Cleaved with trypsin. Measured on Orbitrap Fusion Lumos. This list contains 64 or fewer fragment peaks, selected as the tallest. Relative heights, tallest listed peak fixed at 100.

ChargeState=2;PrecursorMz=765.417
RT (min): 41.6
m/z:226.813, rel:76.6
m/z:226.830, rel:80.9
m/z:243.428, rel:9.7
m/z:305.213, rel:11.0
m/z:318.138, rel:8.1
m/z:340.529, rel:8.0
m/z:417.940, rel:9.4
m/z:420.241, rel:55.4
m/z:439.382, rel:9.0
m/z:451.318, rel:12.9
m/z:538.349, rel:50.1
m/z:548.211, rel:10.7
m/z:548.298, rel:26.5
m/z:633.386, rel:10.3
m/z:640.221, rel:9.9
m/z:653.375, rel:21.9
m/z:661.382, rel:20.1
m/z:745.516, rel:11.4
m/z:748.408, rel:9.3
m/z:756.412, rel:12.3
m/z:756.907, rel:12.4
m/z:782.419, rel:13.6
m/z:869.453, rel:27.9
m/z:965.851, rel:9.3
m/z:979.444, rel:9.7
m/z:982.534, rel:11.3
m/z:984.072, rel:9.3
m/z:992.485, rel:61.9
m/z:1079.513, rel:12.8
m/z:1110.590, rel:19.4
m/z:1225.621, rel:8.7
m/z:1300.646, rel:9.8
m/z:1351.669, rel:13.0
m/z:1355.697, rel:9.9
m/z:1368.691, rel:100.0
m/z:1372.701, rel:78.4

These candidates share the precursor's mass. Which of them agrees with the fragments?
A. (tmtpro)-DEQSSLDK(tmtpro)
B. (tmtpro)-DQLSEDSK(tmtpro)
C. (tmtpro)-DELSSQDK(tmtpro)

Answer: B
Matched b and y ions stand at 4 for A, 13 for B and 4 for C.

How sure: very strong
Peak assignments: y1 (451.318); y2 (538.349); y3 (653.375); y4 (782.419); y5 (869.453); y6 (982.534); y7 (1110.590); b1 (420.241); b2 (548.298); b3 (661.382); b4 (748.408); b6 (992.485); b7 (1079.513); a3 (633.386); precursor-H2O^2+ (756.412); precursor-NH3^2+ (756.907); whole tag (305.213)